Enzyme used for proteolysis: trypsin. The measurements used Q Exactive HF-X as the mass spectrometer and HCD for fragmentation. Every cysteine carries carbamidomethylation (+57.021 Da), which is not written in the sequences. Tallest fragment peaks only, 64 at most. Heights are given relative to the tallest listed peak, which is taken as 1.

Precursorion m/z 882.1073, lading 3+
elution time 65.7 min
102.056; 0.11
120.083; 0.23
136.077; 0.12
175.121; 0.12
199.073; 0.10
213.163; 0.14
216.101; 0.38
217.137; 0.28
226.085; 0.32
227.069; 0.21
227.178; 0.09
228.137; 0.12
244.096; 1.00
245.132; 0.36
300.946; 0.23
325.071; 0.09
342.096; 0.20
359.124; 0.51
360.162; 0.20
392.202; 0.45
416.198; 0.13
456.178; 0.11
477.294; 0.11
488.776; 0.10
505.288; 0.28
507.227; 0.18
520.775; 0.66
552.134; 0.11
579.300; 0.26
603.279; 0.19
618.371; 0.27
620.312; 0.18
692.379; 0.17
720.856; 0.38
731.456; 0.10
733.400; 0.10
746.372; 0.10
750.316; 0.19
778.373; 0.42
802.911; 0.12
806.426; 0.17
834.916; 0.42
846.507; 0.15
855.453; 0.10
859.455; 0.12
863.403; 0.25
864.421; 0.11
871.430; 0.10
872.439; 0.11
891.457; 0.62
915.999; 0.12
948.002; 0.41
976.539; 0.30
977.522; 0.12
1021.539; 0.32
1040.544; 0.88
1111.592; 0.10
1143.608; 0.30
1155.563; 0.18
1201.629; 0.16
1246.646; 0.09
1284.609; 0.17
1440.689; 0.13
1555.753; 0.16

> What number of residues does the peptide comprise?
Its length is 23 residues.

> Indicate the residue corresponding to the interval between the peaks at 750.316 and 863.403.
Gap 113.087: leucine or isoleucine (L/I), residue mass 113.084.

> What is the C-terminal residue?
R, that is, arginine.

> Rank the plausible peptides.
{"NEDPFFILLDGVEDPHNLGSIM(+15.99)R": "99%"}

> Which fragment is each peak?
[(102.056, "imm E"), (120.083, "imm F"), (175.121, "y1"), (216.101, "a2"), (217.137, "int(PF-CO)"), (226.085, "b2-H2O"), (227.069, "b2-NH3"), (227.178, "int(IL)"), (228.137, "int(NL)"), (244.096, "b2"), (245.132, "int(PF)"), (342.096, "b3-NH3"), (359.124, "b3"), (360.162, "int(DPF)"), (392.202, "int(PFF)"), (456.178, "b4"), (488.776, "y9-CH4SO^2"), (505.288, "int(PFFI)"), (507.227, "int(DPFF)"), (520.775, "y9^2"), (579.300, "y5"), (618.371, "int(PFFIL)"), (692.379, "y6"), (720.856, "y13^2"), (731.456, "int(PFFILL)"), (746.372, "y14-CH4SO^2"), (750.316, "b6"), (778.373, "y14^2"), (802.911, "y15-CH4SO^2"), (806.426, "y7"), (834.916, "y15^2"), (859.455, "y16-CH4SO^2"), (863.403, "b7"), (891.457, "y16^2"), (915.999, "y17-CH4SO^2"), (948.002, "y17^2"), (976.539, "y9-CH4SO"), (1021.539, "y18^2"), (1040.544, "y9"), (1111.592, "y20-CH4SO^2"), (1143.608, "y20^2"), (1155.563, "y10"), (1284.609, "y11")]

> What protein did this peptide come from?
23S rRNA (Guanosine(2251)-2'-O)-methyltransferase RlmB (rlmB, A0AAW8RAT6, Carnobacterium divergens), residues 137 to 159 (other genes whose proteins hold it: 1).